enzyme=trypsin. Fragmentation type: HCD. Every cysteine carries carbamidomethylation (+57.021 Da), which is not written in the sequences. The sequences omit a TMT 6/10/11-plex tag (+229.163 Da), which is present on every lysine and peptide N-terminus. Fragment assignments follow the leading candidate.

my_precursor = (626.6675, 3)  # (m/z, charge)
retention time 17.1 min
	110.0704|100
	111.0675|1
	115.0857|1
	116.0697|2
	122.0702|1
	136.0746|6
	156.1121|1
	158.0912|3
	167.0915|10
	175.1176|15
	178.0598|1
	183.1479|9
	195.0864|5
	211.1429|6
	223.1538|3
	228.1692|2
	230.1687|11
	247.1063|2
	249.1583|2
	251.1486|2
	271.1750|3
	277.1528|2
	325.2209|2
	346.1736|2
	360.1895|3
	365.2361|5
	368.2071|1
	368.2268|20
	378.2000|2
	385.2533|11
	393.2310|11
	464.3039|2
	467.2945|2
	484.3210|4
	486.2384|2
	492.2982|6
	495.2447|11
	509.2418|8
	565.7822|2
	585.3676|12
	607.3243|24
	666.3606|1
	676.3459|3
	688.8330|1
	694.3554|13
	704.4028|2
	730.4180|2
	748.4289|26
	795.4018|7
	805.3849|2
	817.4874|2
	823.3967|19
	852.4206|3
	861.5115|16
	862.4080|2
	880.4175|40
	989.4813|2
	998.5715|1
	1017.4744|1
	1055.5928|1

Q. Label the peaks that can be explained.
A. 175.1176 = y1, 385.2533 = y3, 484.3210 = y4, 585.3676 = y5, 748.4289 = y6, 861.5115 = y7, 998.5715 = y8, 1055.5928 = y9, 393.2310 = b1, 492.2982 = b2, 607.3243 = b3, 694.3554 = b4, 823.3967 = b5, 880.4175 = b6, 1017.4744 = b7, 509.2418 = b7²⁺, 565.7822 = b8²⁺, 158.0912 = y1-NH3, 271.1750 = y2-NH3, 368.2268 = y3-NH3, 467.2945 = y4-NH3, 730.4180 = y6-H2O, 676.3459 = b4-H2O, 805.3849 = b5-H2O, 862.4080 = b6-H2O, 688.8330 = b10-H2O²⁺, 365.2361 = a1, 464.3039 = a2, 666.3606 = a4, 795.4018 = a5, 852.4206 = a6, 989.4813 = a7, 167.0915 = GH-CO internal, 183.1479 = PI-CO internal, 195.0864 = GH internal, 211.1429 = PI internal, 223.1538 = HL-CO internal, 249.1583 = LY-CO internal, 251.1486 = HL internal, 277.1528 = LY internal, 360.1895 = LYT-H2O internal, 378.2000 = LYT internal, 110.0704 = Imm-H, 136.0746 = Imm-Y, 230.1687 = intact tag

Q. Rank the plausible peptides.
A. YVDSEGHLYTVPIR (prob. 0.99)

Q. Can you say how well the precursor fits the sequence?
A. Computed m/z 626.6701, giving -4.2 ppm error.

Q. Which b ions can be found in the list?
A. b1, b2, b3, b4, b5, b6, b7 and b8.